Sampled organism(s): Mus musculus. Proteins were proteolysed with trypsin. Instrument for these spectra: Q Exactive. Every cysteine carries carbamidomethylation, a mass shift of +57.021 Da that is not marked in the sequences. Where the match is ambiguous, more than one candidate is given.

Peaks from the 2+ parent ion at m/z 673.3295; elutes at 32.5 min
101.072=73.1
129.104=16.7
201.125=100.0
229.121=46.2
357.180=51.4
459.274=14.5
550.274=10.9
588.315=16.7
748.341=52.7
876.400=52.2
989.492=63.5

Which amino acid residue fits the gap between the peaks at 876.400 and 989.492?
Gap: 113.092 | Match: leucine or isoleucine (L/I) | Residue mass: 113.084

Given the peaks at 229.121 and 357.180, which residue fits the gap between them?
Peak-to-peak difference 128.059; matches glutamine (Q), residue mass 128.059.

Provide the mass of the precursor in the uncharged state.
That works out to 1344.644 Da: (m/z − 1.00728) × 2.

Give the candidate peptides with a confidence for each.
DLQLQCEANVR (confidence 99%)

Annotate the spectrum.
459.274,y4
588.315,y5
748.341,y6
876.400,y7
989.492,y8
229.121,b2
357.180,b3
550.274,y9-H2O^2+
201.125,a2
101.072,immonium Q